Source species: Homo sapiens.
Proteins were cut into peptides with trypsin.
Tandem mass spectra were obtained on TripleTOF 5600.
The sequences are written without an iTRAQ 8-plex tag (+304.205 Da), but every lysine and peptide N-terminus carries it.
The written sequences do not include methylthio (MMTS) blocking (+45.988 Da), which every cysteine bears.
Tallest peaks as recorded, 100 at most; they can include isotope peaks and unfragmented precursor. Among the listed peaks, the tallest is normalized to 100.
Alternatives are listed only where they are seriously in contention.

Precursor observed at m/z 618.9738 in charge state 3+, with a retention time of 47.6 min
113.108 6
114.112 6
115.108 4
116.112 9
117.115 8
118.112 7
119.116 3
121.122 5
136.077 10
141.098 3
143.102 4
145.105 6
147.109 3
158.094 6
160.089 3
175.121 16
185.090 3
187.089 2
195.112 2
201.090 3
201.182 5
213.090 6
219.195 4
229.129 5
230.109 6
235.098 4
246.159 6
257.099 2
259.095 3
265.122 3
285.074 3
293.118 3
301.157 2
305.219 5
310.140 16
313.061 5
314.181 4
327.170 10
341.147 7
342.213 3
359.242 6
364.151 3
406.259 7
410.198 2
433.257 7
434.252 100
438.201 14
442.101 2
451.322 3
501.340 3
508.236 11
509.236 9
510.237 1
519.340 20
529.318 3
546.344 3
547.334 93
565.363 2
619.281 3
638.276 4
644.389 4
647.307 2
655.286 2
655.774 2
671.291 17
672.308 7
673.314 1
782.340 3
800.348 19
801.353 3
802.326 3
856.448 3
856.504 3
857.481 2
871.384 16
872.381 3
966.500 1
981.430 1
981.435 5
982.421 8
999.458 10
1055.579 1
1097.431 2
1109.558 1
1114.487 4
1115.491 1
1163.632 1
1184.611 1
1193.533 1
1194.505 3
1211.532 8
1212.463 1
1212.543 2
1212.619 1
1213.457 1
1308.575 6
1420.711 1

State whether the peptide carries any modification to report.
Modifications to report: none.

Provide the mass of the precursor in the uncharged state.
Neutral mass: 1853.900 Da; formula: (m/z − 1.00728) × 3.

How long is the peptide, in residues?
13 amino acid residues.

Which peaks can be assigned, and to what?
113.108 (reporter ion); 114.112 (reporter ion); 115.108 (reporter ion); 116.112 (reporter ion); 117.115 (reporter ion); 118.112 (reporter ion); 119.116 (reporter ion); 121.122 (reporter ion); 136.077 (Y immonium); 158.094 (y1-NH3); 175.121 (y1); 195.112 (internal PP); 201.090 (internal AE); 229.129 (y2-NH3); 246.159 (y2); 310.140 (internal PPD); 341.147 (internal PDQ); 342.213 (y3-NH3); 359.242 (y3); 364.151 (internal AEY); 406.259 (a1); 434.252 (b1); 438.201 (internal PPDQ); 508.236 (y4); 509.236 (internal PPDQA); 510.237 (internal PPDQA 13C); 519.340 (a2); 547.334 (b2); 644.389 (b3); 671.291 (y5); 782.340 (y6-H2O); 800.348 (y6); 801.353 (y6 13C); 871.384 (y7); 872.381 (y7 13C); 981.435 (y8-H2O); 982.421 (y8-NH3); 999.458 (y8); 1055.579 (b7); 1097.431 (y9-NH3); 1114.487 (y9); 1115.491 (y9 13C); 1184.611 (b8); 1193.533 (y10-H2O); 1194.505 (y10-NH3); 1211.532 (y10); 1212.543 (y10 13C); 1308.575 (y11)

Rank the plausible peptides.
ELPPDQAEYCIAR (firm)

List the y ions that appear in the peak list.
y1, y2, y3, y4, y5, y6, y7, y8, y9, y10 and y11.

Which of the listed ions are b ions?
b1, b2, b3, b7 and b8.

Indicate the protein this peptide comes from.
Alpha-actinin-1 (ACTN1, P12814), residues 851 to 863 (shared; other genes: 1).

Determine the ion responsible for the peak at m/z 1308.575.
The peak at m/z 1308.575 is assigned to y11, which represents the last 11 residues (PPDQAEYCIAR), charge 1+.